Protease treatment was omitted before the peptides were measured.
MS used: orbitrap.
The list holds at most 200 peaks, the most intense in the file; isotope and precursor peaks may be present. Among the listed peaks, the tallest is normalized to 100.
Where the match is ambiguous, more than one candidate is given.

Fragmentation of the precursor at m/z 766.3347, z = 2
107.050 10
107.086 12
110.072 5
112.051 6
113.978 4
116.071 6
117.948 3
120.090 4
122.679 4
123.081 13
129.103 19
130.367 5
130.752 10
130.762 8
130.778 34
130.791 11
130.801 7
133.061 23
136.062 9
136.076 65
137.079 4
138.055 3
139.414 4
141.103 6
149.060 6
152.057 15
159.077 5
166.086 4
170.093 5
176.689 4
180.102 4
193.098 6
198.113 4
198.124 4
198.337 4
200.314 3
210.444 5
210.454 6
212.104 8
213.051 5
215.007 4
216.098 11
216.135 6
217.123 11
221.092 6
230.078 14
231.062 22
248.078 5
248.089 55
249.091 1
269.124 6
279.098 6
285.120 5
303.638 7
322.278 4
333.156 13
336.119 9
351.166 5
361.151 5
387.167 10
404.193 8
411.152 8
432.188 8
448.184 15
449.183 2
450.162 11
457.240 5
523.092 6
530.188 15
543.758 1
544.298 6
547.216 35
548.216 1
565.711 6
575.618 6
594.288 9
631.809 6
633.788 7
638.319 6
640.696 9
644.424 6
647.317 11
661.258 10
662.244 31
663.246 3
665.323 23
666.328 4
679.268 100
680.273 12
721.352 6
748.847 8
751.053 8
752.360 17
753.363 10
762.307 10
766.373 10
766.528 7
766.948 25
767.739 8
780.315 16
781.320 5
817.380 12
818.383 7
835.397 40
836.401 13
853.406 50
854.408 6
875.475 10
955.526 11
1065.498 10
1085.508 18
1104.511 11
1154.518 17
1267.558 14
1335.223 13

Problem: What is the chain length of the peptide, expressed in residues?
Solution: The peptide has 15 residues.

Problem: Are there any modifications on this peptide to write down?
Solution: The answer is no.

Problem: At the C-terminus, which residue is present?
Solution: Asparagine, written N.

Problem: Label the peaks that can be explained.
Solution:
y1 +N 133.061
y2 +D 248.089
y3 +Y 411.152
y6 +PNG 679.268
y7 +T 780.315
b3 +GGT 216.098
b6 +YSK 594.288
b7 +A 665.323
b8 +S 752.360
b9 +T 853.406
y2-18 230.078
y2-17 231.062
y4-18 450.162
y6-18 661.258
y6-17 662.244
y7-18 762.307
b4-18 361.151
b5-18 448.184
b7-18 647.317
b9-18 835.397
b13-17 1267.558
b13-18^2 633.788
int(GT) 159.077
int(GY-28) 193.098
int(SK-18) 198.124
int(PN) 212.104
int(SK) 216.135
int(GY) 221.092
int(PNG) 269.124
int(YD) 279.098
int(GYD) 336.119
int(PNGY) 432.188
int(PNGYD) 547.216
imm(Y) 136.076
imm(Y) iso1 137.079
y2 iso1 249.091
b5-18 iso1 449.183
int(PNGYD) iso1 548.216
y6-17 iso1 663.246
b7 iso1 666.328
y6 iso1 680.273
b8 iso1 753.363
y7 iso1 781.320
b9-18 iso1 836.401
b9 iso1 854.408

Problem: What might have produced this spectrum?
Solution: GGTYSKASTPNGYDN (confidence 99%)